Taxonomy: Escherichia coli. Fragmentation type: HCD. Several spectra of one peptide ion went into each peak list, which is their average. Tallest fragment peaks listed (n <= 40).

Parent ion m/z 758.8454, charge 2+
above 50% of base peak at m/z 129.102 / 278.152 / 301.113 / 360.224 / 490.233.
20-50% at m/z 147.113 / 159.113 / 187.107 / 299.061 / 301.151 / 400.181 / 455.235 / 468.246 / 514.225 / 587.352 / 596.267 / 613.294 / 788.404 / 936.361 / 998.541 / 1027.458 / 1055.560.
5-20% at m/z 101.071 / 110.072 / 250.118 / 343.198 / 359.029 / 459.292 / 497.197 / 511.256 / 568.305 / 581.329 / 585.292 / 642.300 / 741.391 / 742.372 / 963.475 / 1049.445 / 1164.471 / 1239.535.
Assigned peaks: [(147.113, "y1"), (278.152, "y2"), (490.233, "y4"), (936.361, "y8"), (1049.445, "y9"), (1164.471, "y10"), (468.246, "b4"), (581.329, "b5"), (1027.458, "b9"), (1239.535, "b11"), (129.102, "y1-H2O")]
Likeliest peptide: Q[Gln->pyro-Glu]IKDLTDDDPDMK
Match probability: 99%
Could also be: none close
Calculated mass: 1515.6763 Da
Explained intensity: 37%
Backbone bonds with an ion: 6 of 12
Stretches of unproven order: Q1-K3, T6-D9, P10-D11